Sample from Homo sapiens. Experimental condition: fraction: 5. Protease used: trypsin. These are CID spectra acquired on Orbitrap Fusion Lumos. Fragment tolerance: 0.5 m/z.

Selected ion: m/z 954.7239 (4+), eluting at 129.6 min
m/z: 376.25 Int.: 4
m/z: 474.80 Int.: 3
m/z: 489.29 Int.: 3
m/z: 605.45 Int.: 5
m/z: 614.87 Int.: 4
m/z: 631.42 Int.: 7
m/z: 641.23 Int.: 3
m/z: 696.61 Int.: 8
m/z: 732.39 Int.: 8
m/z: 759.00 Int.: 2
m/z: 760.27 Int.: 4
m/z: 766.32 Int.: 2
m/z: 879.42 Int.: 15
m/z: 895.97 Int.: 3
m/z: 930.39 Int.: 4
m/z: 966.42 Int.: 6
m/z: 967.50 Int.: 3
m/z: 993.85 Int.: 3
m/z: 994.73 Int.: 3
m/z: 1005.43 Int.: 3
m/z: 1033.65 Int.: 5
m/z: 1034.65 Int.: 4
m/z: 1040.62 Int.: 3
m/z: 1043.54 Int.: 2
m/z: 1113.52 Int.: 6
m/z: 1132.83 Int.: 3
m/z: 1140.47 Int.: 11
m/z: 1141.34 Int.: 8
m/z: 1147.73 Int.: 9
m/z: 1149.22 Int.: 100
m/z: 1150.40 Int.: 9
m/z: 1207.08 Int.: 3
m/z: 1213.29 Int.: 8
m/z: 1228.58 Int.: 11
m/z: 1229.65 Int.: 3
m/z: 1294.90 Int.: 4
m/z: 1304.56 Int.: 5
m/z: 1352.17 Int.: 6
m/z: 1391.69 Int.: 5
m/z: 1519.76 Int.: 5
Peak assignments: 376.25 y1; 489.29 y2; 631.42 b4; 696.61 b10++; 732.39 b5; 759.00 y11++; 879.42 b6; 930.39 y14++; 966.42 b7; 967.50 b7 13C; 1033.65 y7; 1113.52 b8; 1140.47 y18-H2O++ or y18-NH3++; 1147.73 y8; 1149.22 y18++; 1207.08 b19++; 1213.29 y19++; 1228.58 b9; 1229.65 b9 13C; 1294.90 y20++; 1352.17 y21++; 1391.69 b10; 1519.76 b11
Candidates:
#1 [TMT6plex]-GC[Carbamidomethyl]ALTFSFDYQPNPEETLLQQNGTQEEIK[TMT6plex] (99%)
Mods: a TMT 6/10/11-plex tag on the N-terminus, carbamidomethylation on C2 and a TMT 6/10/11-plex tag on K29 | Formula: C162[13C]8H261N39[15N]2O56S | Error: -2.6 ppm | Bond coverage: 15 of 28 | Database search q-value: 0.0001 | Protein match: Queuine tRNA-ribosyltransferase accessory subunit 2 (QTRT2, Q9H974)